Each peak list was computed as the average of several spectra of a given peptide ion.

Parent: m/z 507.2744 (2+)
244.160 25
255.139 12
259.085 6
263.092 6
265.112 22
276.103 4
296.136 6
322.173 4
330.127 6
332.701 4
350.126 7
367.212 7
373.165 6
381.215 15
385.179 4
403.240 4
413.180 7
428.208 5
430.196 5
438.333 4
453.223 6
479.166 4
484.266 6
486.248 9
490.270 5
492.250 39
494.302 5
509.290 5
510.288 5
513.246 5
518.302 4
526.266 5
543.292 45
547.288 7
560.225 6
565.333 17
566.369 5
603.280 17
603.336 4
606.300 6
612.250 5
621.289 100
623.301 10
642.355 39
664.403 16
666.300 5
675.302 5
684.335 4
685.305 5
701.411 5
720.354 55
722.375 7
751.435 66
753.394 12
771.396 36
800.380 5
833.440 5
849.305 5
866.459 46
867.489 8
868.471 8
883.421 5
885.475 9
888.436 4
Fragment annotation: 244.16 y2, 381.22 y3, 494.30 y4, 565.33 y5, 664.40 y6, 332.70 y6²⁺, 751.44 y7, 866.46 y8, 263.09 b2, 350.13 b3, 367.21 y7-H2O²⁺, 373.17 internal DSVA
Sequence: FDSVALHPK
Confidence in the match: high
Other possibilities: n/a
Modifications: none; Molecular formula: C47H72N12O13; Matched intensity: 27%

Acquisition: The sample was obtained from Zea mays. The fragments were produced by CID.